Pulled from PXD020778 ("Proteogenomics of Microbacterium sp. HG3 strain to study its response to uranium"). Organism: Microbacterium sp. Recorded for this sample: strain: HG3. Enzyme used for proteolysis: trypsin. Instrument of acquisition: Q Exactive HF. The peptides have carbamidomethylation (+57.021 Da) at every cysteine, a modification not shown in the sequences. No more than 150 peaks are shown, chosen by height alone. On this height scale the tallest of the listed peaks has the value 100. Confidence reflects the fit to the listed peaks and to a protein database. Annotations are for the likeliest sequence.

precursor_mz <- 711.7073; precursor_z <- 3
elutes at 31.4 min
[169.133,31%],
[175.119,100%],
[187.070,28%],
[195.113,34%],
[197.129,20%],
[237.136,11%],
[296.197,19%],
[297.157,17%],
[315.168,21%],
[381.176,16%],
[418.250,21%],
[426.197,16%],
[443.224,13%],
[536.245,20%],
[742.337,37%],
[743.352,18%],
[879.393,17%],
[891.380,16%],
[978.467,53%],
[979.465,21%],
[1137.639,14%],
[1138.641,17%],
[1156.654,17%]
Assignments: y1 (175.12), y3 (418.25), b3 (315.17), b4 (443.22), b7 (742.34), b8 (879.39), b9 (978.47), y10-H2O (1137.64), y10-NH3 (1138.64), b3-H2O (297.16), b4-NH3 (426.20), internal VP-CO (169.13), internal GE (187.07), internal VP (197.13), internal HV (237.14), internal VPV (296.20), internal PSDHV (536.25), b9 M+1 (979.47)
Sequence: KGEQPSDHVPVVVDLDSRR 90%
Chemical formula: C90H149N29O31
Error: +1.2 ppm
Backbone bonds with an ion: 7 of 18
Observed mass: 2132.100 Da